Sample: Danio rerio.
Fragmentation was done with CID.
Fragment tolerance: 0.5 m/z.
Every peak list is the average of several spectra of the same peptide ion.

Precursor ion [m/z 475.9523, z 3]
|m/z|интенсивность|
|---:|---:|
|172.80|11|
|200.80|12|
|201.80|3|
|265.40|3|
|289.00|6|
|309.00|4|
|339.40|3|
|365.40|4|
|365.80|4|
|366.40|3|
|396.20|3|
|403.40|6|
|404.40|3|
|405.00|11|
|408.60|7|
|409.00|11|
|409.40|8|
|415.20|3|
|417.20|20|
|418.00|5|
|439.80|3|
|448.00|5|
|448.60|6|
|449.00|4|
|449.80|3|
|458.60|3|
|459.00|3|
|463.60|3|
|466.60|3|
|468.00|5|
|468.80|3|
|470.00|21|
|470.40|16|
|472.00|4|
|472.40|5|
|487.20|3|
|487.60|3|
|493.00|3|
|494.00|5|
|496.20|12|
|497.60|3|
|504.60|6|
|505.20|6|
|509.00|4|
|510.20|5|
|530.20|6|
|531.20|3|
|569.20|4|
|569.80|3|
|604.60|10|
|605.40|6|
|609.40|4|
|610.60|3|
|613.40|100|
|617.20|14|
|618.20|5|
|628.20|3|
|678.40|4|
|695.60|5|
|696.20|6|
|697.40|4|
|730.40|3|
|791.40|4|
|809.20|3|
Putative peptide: TVPLVSVLSLQNR
Est. probability: 99%
Not ruled out: -
Modifications: none
Chemical formula: C63H112N18O19
Matched intensity: 50%
Backbone bonds with an ion: 7 of 12
Order taken from the database: T1-V2, P3-V5, S6-V7, N12-R13
Assigned peaks: 289.00: y(2), 417.20: y(3), 530.20: y(4), 617.20: y(5), 730.40: y(6), 613.40: y(11)++, 200.80: b(2), 510.20: b(5), 405.00: b(8)++, 496.20: b(10)-H2O++, 604.60: y(11)-H2O++ or y(11)-NH3++, 470.00: p-H2O+++, 531.20: y(4) M+1, 618.20: y(5) M+1